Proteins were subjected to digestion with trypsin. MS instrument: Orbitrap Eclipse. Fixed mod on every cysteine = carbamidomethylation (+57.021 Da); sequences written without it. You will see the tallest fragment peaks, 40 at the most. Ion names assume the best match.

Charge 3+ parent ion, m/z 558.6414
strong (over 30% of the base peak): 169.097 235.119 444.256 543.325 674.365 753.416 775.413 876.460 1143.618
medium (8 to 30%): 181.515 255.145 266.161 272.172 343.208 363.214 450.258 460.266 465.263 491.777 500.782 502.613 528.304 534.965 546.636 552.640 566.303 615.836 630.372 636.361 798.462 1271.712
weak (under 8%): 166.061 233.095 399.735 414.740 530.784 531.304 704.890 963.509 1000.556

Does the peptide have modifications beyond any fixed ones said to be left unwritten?
Modifications to report: none.

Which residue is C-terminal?
R = arginine.

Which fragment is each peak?
169.097 b2 | 233.095 TM internal | 235.119 PH internal | 255.145 y2-NH3 | 266.161 HK internal | 272.172 y2 | 343.208 y3 | 363.214 PHK internal | 399.735 b8²⁺ | 444.256 y4 | 450.258 b9²⁺ | 460.266 PPHK internal | 491.777 b10-H2O²⁺ | 500.782 b10²⁺ | 502.613 y14³⁺ | 531.304 b5 | 534.965 y15³⁺ | 543.325 y5 | 552.640 parent-H2O³⁺ | 566.303 b11²⁺ | 615.836 b12²⁺ | 630.372 PHKPAV internal | 636.361 y12²⁺ | 674.365 y6 | 704.890 y13²⁺ | 753.416 y14²⁺ | 775.413 y7 | 798.462 b8 | 876.460 y8 | 1000.556 b10 | 1143.618 y11 | 1271.712 y12

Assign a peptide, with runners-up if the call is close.
APPHKPAVTTMVTAPR
Posterior probability: 99%